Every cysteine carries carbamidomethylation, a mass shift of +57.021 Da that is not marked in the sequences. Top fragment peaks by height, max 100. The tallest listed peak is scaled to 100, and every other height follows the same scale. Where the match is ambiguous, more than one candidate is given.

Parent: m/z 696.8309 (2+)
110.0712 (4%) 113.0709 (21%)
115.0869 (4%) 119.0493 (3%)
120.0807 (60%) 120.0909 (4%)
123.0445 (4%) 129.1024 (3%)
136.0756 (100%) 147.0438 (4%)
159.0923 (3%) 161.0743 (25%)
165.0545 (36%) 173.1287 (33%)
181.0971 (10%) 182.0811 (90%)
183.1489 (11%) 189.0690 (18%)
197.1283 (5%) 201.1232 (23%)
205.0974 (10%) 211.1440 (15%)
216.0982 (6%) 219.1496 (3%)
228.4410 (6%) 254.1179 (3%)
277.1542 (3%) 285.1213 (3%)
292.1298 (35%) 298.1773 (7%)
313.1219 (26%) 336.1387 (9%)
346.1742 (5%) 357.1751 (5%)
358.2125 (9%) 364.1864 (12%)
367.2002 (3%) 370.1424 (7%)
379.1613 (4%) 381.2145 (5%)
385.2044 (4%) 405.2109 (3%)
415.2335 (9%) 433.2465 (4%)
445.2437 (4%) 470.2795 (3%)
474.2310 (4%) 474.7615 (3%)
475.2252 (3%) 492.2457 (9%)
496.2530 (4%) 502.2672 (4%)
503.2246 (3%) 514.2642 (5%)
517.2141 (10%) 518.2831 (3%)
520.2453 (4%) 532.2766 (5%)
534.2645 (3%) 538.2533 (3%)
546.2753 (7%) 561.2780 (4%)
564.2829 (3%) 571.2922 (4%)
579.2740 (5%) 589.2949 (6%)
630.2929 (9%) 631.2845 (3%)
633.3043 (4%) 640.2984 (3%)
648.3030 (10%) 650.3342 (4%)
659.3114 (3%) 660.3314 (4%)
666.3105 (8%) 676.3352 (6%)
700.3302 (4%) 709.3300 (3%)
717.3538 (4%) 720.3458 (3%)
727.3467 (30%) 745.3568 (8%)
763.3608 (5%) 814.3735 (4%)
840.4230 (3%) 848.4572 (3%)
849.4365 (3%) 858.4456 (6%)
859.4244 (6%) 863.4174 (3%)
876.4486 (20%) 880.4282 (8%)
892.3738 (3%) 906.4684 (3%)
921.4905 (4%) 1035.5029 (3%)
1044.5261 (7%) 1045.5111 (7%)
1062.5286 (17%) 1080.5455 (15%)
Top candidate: SLYQSSPLFGMY (60%) / SIYQSSPLFGMY (35%)
Observed mass: 1391.647 Da
Peak assignments for the first candidate: 120.0807 -> immonium F, 136.0756 -> immonium Y, 161.0743 -> GM-CO internal, 173.1287 -> a2, 182.0811 -> y1, 183.1489 -> PL-CO internal, 189.0690 -> GM internal, 201.1232 -> b2, 205.0974 -> FG internal, 211.1440 -> PL internal, 216.0982 -> QS internal, 277.1542 -> LY internal, 292.1298 -> YQ internal, 298.1773 -> SPL internal, 313.1219 -> y2, 336.1387 -> FGM internal, 346.1742 -> b3-H2O, 358.2125 -> PLF internal, 364.1864 -> b3, 370.1424 -> y3, 379.1613 -> YQS internal, 405.2109 -> LYQ internal, 415.2335 -> PLFG internal, 445.2437 -> SPLF internal, 474.2310 -> b4-H2O, 492.2457 -> b4, 517.2141 -> y4, 546.2753 -> PLFGM internal, 579.2740 -> b5, 630.2929 -> y5, 648.3030 -> b6-H2O, 666.3105 -> b6, 727.3467 -> y6, 745.3568 -> b7-H2O, 763.3608 -> b7, 814.3735 -> y7, 858.4456 -> b8-H2O, 859.4244 -> b8-NH3, 876.4486 -> b8, 1062.5286 -> b10-H2O, 1080.5455 -> b10

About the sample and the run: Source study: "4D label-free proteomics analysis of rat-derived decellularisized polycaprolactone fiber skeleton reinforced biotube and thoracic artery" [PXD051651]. Source organism: Rattus norvegicus. Sample conditions: material: decellularized polycaprolactone fiber reinforced biotube. The digestion used trypsin. Precursors were fragmented using HCD; instrument: Orbitrap Fusion.